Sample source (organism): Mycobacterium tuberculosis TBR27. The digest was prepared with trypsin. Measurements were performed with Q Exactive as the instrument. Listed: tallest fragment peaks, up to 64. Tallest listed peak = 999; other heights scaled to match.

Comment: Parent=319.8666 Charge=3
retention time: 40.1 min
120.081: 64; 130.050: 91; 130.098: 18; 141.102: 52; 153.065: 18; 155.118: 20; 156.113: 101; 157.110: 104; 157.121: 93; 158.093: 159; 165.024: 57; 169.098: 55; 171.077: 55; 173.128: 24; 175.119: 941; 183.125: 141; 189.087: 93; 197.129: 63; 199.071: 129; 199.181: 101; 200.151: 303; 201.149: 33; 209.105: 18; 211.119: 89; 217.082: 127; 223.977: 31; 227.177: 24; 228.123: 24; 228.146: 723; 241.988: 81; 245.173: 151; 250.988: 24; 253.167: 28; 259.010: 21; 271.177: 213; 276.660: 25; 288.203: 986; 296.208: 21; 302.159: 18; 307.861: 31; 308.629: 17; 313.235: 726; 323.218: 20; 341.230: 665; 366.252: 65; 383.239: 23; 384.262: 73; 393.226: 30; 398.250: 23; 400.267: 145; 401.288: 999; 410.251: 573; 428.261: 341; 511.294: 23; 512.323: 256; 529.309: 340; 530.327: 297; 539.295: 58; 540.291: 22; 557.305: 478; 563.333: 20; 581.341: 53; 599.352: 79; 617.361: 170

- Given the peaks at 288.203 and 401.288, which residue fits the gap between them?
  Gap: 113.085 | Match: leucine or isoleucine (L/I) | Residue mass: 113.084

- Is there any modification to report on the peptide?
  No, there is none to report.

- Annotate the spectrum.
  175.119 -> y_1 +R, 288.203 -> y_2 +L, 401.288 -> y_3 +L, 201.149 -> y_3²⁺, 530.327 -> y_4 +E, 617.361 -> y_5 +S, 228.146 -> b_2 +RA, 341.230 -> b_3 +I, 428.261 -> b_4 +S, 557.305 -> b_5 +E, 157.110 -> y_1-H2O, 158.093 -> y_1-NH3, 271.177 -> y_2-NH3, 384.262 -> y_3-NH3, 512.323 -> y_4-H2O, 599.352 -> y_5-H2O, 211.119 -> b_2-NH3, 323.218 -> b_3-H2O, 410.251 -> b_4-H2O, 539.295 -> b_5-H2O, 383.239 -> b_7-H2O²⁺, 200.151 -> a_2, 313.235 -> a_3, 400.267 -> a_4, 529.309 -> a_5, 189.087 -> int(SE-CO), 199.071 -> int(SE-H2O), 199.181 -> int(LL-CO), 217.082 -> int(SE), 227.177 -> int(LL), 540.291 -> b_5-H2O 13C

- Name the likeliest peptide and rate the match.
  RAISELLR - 0.98

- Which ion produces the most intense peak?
  At m/z 401.288: y_3, corresponding to the last 3 residues (LLR), charge 1+.